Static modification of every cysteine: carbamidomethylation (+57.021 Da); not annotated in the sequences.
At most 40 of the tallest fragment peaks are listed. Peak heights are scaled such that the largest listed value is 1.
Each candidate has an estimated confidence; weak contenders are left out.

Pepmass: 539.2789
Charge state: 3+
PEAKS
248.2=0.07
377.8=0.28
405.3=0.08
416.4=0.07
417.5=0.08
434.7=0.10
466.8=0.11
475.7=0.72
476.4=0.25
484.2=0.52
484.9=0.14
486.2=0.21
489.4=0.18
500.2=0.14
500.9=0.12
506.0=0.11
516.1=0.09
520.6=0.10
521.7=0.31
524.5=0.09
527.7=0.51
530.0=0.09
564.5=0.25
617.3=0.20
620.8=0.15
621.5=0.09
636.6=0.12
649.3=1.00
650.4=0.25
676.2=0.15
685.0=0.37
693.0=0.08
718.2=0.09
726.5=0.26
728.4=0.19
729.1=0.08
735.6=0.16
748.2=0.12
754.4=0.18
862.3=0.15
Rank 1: RTFEDVNHQLQTK
Probability correct: 99%
Modifications: none
Molecular formula: C69H110N22O23
Calculated monoisotopic mass: 1614.8114 Da
Intensity explained: 54%
Bonds covered: 9 of 12
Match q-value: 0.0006
Source protein: ATP synthase subunit d, mitochondrial (Os08g0478200, Q7XXS0)
Residues: 43-55
Neutral mass: 1614.815 Da
Order not shown by the fragments: R1-F3, E4-D5
Peaks accounted for:
| m/z | ion |
|---|---|
| 649.3 | b5 |
| 484.2 | y8 2+ |
| 685.0 | b11 2+ |
| 377.8 | y6 2+ |
| 726.5 | b12-H2O 2+ |
| 564.5 | b9 2+ |
| 650.4 | b5 iso1 |
| 617.3 | y5 |
| 754.4 | y6 |
| 489.4 | y4 |
| 735.6 | b12 2+ |
| 862.3 | b7 |
| 620.8 | b10 2+ |
| 500.2 | b8 2+ |
| 748.2 | b6 |
| 434.7 | y7 2+ |
| 405.3 | b3 |
| 248.2 | y2 |

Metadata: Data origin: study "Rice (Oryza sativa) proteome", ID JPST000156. The sample was sourced from Oryza sativa. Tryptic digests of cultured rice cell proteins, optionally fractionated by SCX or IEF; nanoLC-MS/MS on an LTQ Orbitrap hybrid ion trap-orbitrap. The proteins underwent trypsin digestion. Spectra were acquired on LTQ Orbitrap. Fragment masses are of low resolution, good to about 0.5 m/z.